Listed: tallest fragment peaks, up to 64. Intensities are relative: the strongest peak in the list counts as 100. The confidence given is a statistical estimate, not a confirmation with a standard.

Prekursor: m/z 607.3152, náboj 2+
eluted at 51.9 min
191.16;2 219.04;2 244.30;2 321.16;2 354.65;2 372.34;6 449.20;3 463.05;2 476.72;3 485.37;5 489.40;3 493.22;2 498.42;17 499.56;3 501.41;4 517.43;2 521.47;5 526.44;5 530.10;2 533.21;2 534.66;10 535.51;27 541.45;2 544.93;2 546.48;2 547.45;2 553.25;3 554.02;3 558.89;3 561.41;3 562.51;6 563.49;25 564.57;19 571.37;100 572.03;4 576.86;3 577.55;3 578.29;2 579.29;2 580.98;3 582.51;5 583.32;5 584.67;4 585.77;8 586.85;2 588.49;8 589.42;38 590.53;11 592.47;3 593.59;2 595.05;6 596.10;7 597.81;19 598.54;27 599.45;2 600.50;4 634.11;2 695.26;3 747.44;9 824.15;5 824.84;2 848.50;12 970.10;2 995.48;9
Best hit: SMFTFVEKPK
ID confidence: 0.90
Alternatives: none found
Modifications: none
Formula: C57H88N12O15S
Theoretical neutral mass: 1212.6213 Da
Precursor mass error: -4.5 ppm
Matched intensity: 23%
Cleavages seen: 7 of 9
Measured neutral mass: 1212.616 Da
Explained peaks: y3 = 372.34; y4 = 501.41; y5 = 600.50; y6 = 747.44; y7 = 848.50; y8 = 995.48; y8(2+) = 498.42; b2 = 219.04; b9(2+) = 534.66; y5-H2O = 582.51; y5-NH3 = 583.32; b4-H2O = 449.20; b6-H2O = 695.26; precursor-H2O(2+) = 598.54

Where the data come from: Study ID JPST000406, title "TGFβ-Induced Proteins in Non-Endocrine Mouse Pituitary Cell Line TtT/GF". Biological source: Mus musculus. Experimental condition: strain: TtT/GF; material: cultured cells; silac mix: vehicle (light) and TGFβ (heavy); fraction: fraction 20. Protein digestion was performed with trypsin. Spectra were acquired on LTQ Orbitrap. Fragment masses are of low resolution, good to about 0.5 m/z.